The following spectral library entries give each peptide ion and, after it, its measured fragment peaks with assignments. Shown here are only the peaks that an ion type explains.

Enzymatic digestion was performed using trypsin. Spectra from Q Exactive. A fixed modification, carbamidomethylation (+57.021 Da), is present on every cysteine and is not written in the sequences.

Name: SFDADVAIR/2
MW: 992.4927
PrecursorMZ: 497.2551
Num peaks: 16
175.119 17 y1
187.072 1 int DA
207.113 100 a2
235.107 9 b2
263.103 2 int FD
271.176 1 y2-NH3
286.139 3 int ADV
288.204 2 y2
302.098 9 int DAD
342.214 3 y3-NH3
350.133 3 b3
359.238 2 y3
458.309 26 y4
573.335 8 y5
644.371 13 y6
759.398 42 y7
Reliability: confident

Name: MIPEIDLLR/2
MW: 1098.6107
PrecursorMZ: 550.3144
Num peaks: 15
102.055 4 immonium E
158.093 11 y1-NH3
175.119 60 y1
199.108 46 int PE-CO
217.138 97 a2
227.103 48 int PE
271.177 13 y2-NH3
401.289 54 y3
428.251 12 y7 2+
455.216 11 int PEID
516.314 21 y4
629.400 61 y5
740.432 8 y6-H2O
758.441 93 y6
855.496 100 y7
Reliability: confident